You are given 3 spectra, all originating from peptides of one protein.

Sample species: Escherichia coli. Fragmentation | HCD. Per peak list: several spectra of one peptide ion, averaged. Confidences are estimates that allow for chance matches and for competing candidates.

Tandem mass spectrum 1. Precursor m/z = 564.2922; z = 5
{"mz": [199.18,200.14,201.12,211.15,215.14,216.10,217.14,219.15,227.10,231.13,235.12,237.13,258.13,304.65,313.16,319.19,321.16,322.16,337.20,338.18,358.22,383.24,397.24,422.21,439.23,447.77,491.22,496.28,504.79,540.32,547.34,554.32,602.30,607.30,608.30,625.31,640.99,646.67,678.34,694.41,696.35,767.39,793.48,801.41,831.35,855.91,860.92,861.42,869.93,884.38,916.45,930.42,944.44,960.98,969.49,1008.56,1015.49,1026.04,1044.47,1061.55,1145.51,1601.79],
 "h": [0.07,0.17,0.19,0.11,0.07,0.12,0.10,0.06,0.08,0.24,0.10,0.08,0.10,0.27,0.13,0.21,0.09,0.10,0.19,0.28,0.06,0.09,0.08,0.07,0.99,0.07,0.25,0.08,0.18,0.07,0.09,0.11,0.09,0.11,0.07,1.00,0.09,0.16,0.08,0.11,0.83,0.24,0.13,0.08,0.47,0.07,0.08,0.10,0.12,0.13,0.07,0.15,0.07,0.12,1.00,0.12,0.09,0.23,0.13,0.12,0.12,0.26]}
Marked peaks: y2+ (338.18); y3+ (439.23); y4+ (625.31); y4++ (313.16); y5+ (696.35); y6+ (767.39); y14++ (855.91); b2+ (200.14); b3+ (337.20); b5+ (547.34); b6+ (694.41); b7+ (793.48); b7++ (397.24); b8++ (447.77); b9+ (1008.56); b9++ (504.79); b10++ (554.32); b17++ (969.49); b17+++ (646.67); b18++ (1026.04); b19++ (1061.55); y2-NH3+ (321.16); y3-NH3+ (422.21); y4-H2O+ (607.30); y4-NH3++ (304.65); y5-H2O+ (678.34); b3-H2O+ (319.19); b9-NH3++ (496.28); b17-NH3++ (960.98); internal VT (201.12); internal PL (211.15); internal TN (216.10); internal HP (235.12); internal AW (258.13); internal PLF (358.22); y4-H2O+ iso1 (608.30)
Sequences that fit:
1. AKHPLFVTNVDDTRLDDIAAWTYR - very high, 99%

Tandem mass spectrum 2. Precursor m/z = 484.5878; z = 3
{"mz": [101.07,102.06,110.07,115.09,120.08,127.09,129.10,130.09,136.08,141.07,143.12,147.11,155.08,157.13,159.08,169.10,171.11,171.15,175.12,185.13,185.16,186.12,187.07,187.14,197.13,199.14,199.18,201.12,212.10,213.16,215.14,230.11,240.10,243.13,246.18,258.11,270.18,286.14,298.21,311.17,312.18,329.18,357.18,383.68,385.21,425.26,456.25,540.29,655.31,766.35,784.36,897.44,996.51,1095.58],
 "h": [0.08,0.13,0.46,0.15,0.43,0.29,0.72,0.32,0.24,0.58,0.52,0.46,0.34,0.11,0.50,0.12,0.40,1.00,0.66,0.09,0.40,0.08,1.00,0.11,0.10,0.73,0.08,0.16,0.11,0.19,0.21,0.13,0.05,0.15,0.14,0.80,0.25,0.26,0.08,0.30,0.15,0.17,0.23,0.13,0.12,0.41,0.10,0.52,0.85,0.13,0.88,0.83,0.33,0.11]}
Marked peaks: y1+ (175.12); y2+ (312.18); y3+ (425.26); y4+ (540.29); y5+ (655.31); y6+ (784.36); y7+ (897.44); y8+ (996.51); y9+ (1095.58); b2+ (187.07); b3+ (258.11); b4+ (357.18); b5+ (456.25); y6-H2O+ (766.35); y6-H2O++ (383.68); b3-H2O+ (240.10); a2+ (159.08); a3+ (230.11); a4+ (329.18); internal AV-CO (143.12); internal AV (171.11); internal VV-CO (171.15); internal VL-CO (185.16); internal VV (199.14); internal VL (213.16); internal LE-CO (215.14); internal LE (243.13); internal AVV (270.18); internal DAV (286.14); internal VVV (298.21); internal DAVV (385.21); E immonium (102.06); H immonium (110.07)
Sequences that fit:
1. ADAVVVLEN(+0.98)DLHR - very high, 99%

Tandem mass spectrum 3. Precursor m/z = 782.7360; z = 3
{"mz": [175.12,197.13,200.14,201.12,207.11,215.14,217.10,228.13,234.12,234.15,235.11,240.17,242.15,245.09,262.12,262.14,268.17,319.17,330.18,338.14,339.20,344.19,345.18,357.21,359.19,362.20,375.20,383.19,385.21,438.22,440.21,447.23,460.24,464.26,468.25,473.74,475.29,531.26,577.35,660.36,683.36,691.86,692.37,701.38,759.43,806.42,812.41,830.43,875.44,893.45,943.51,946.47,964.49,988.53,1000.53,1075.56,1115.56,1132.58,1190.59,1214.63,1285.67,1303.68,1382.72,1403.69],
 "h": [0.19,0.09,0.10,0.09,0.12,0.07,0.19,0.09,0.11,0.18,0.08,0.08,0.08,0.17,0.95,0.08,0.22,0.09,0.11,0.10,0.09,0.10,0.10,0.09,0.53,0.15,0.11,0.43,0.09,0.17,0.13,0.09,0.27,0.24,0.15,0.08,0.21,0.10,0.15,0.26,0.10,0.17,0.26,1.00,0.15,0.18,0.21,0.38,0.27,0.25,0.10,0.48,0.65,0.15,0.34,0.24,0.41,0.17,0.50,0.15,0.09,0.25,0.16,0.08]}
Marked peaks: y2+ (234.15); y3+ (362.20); y4+ (475.29); y6+ (701.38); y7+ (830.43); y8+ (943.51); y9+ (1000.53); y10+ (1115.56); y11+ (1214.63); y12+ (1285.67); y13+ (1382.72); y13++ (691.86); b5+ (464.26); b6+ (577.35); b7+ (692.37); b8+ (806.42); b9+ (893.45); b9++ (447.23); b10+ (964.49); b12+ (1132.58); b15+ (1403.69); y3-H2O+ (344.19); y3-NH3+ (345.18); y7-H2O+ (812.41); b9-H2O+ (875.44); b9-H2O++ (438.22); b10-H2O+ (946.47); b10-H2O++ (473.74); internal LQ (242.15); internal PAV (268.17); internal APAV (339.20); internal PAVD (383.19); internal VDGI (385.21); internal PAVDG (440.21); internal PELQ (468.25)
Sequences that fit:
1. AIAHALDNSAPAVDGIEPELQSK - very high, 99%

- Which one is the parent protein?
  NADH-quinone oxidoreductase subunit G (nuoG, P33602).

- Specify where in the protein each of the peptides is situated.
  AKHPLFVTNVDDTRLDDIAAWTYR (425-448), AIAHALDNSAPAVDGIEPELQSK (460-482), ADAVVVLENDLHR (561-573).

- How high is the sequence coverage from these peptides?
  7% coverage, from 60 of 908 residues.